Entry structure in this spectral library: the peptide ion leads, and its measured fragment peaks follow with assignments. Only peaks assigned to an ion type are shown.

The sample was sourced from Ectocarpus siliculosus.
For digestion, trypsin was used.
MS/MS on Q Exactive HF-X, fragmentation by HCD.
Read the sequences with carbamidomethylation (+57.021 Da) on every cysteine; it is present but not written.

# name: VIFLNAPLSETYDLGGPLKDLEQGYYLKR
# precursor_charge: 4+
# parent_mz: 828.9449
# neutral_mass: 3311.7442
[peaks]
mz 228.134 abund 244 = int LGG
mz 298.176 abund 159 = int PLS
mz 299.173 abund 165 = int LNA
mz 360.229 abund 585 = b3
mz 375.203 abund 529 = int FLN
mz 446.239 abund 210 = int FLNA
mz 799.447 abund 251 = y6
mz 811.946 abund 151 = y13++
mz 840.461 abund 182 = y14++
mz 868.970 abund 494 = y15++
mz 885.799 abund 973 = y23+++
mz 909.474 abund 224 = y24+++
mz 925.512 abund 383 = y16++
mz 927.510 abund 255 = y7
mz 983.025 abund 338 = y17++
mz 983.527 abund 461 = y17++ 13C
mz 1056.548 abund 206 = y8
mz 1064.552 abund 348 = y18++
mz 1115.083 abund 431 = y19++
mz 1223.126 abund 913 = y21++
mz 1279.660 abund 291 = y22++
mz 1284.662 abund 263 = y10
mz 1328.185 abund 1000 = y23++
Certainty: 99%

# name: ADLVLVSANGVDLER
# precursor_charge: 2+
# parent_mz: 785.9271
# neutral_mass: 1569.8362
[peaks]
mz 159.077 abund 59 = a2
mz 175.119 abund 306 = y1
mz 185.165 abund 197 = int LV-CO
mz 187.071 abund 83 = b2
mz 201.123 abund 133 = int DL-CO
mz 213.160 abund 218 = int LV
mz 229.118 abund 103 = int DL
mz 272.163 abund 85 = a3
mz 300.156 abund 934 = b3
mz 326.244 abund 59 = int LVL
mz 328.187 abund 101 = int DLV
mz 371.229 abund 175 = a4
mz 399.224 abund 557 = b4
mz 417.247 abund 197 = y3
mz 484.315 abund 110 = a5
mz 512.309 abund 236 = b5
mz 532.274 abund 87 = y4
mz 688.363 abund 135 = y6
mz 802.406 abund 226 = y7
mz 873.443 abund 304 = y8
mz 943.450 abund 65 = y9-NH3
mz 960.474 abund 1000 = y9
mz 1059.543 abund 613 = y10
mz 1172.628 abund 508 = y11
Certainty: 99%